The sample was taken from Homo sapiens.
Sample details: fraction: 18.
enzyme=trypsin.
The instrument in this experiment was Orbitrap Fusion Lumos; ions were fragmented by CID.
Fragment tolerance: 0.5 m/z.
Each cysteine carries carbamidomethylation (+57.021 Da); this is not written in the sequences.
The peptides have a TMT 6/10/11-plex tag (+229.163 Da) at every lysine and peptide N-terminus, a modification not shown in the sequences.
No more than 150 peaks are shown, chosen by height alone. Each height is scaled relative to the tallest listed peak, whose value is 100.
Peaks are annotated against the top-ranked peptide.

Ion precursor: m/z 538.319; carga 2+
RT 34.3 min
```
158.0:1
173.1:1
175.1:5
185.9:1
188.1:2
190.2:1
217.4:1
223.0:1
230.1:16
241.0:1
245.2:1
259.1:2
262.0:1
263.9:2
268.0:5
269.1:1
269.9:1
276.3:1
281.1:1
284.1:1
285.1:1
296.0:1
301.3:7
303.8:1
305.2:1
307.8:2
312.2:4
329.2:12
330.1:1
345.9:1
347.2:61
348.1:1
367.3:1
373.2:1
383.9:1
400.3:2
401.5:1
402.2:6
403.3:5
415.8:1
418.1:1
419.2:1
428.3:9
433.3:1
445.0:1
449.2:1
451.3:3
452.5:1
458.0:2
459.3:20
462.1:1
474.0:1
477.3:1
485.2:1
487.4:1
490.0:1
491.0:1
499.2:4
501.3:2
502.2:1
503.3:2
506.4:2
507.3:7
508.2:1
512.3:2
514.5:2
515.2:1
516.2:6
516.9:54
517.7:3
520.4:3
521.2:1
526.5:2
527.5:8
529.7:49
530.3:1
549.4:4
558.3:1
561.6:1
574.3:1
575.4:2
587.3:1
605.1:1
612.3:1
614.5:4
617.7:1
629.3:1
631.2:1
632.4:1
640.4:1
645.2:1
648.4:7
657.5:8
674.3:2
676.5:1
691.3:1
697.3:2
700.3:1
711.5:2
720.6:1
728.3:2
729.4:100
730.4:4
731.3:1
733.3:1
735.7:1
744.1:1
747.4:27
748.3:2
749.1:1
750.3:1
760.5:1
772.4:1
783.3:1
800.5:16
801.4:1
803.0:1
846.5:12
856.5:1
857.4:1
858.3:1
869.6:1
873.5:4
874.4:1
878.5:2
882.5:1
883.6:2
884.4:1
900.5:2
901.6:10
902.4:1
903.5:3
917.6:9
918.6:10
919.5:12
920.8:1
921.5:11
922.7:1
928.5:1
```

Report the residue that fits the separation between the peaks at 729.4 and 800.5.
The gap comes to 71.1. The residue that fits is alanine (A), residue mass 71.0.

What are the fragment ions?
y1+ +R (175.1), y3+ +AT (347.2), y6+ +VSD (648.4), y7+ +V (747.4), b1+ +V (329.2), b2+ +V (428.3), b4+ +VS (614.5), b5+ +D (729.4), b6+ +A (800.5), b7+ +T (901.6), a1+ (301.3), a2+ (400.3), a7+ (873.5), prec-H2O++ (529.7), y7+ isotope (748.3), b6+ isotope (801.4), b7+ isotope (902.4)

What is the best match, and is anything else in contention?
VVVSDATR
Estimated confidence: 0.99

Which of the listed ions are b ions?
b1, b2, b4, b5, b6 and b7.

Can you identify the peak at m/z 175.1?
m/z 175.1 is y1+: the last residue (R), charge 1+.

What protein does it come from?
Collagen alpha-1(VII) chain (COL7A1, Q02388), residues 606 to 613.